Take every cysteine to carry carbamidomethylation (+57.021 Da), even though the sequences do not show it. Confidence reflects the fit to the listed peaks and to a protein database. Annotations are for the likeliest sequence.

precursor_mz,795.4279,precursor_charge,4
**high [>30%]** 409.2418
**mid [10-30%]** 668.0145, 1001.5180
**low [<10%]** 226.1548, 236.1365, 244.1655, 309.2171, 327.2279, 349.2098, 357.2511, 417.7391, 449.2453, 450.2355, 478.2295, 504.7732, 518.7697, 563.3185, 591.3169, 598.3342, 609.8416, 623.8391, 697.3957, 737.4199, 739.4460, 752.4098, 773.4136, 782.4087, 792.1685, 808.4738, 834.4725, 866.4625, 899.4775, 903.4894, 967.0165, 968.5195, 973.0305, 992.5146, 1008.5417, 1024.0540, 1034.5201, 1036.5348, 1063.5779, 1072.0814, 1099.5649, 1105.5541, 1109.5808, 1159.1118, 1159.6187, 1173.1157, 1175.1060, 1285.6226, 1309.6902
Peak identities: y2-H2O at 226.1548, y2 at 244.1655, y3 at 357.2511, y8 2+ at 417.7391, internal-PPGPE at 478.2295, b8 2+ at 518.7697, internal-PPGPEL at 591.3169, b10 2+ at 623.8391, y7 at 737.4199, b6 at 739.4460, b19 3+ at 782.4087, y8 at 834.4725, b7 at 899.4775, y17 2+ at 967.0165, a8 at 1008.5417, b8 at 1036.5348, y19-NH3 2+ at 1063.5779, y19 2+ at 1072.0814, b19 2+ at 1173.1157
Suggested sequence: LREQVLCHPLLEDRLALCQPPGPELPK
Confidence in the match: 90%
Modifications: only the fixed ones
Elemental formula: C140H232N40O40S2
Calculated monoisotopic mass: 3177.6791 Da
Matched intensity: 25%
Cleavages seen: 8 of 26
Protein match: Chromodomain-helicase-DNA-binding protein 8 (CHD8, Q9HCK8)
Location: 1896-1922
Protein's organism: Homo sapiens
Order taken from the database: L1-L6, P9-L10, L11-Q19, P21-E24, P26-K27

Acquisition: Taxonomy: Homo sapiens. Experimental condition: strain: U2OS; treatment: hydroxyurea; time: 24 h; extract: His10-SUMO-2 conjugate purification (denaturing). Protease for the digest: trypsin. Peptide fragmentation: HCD.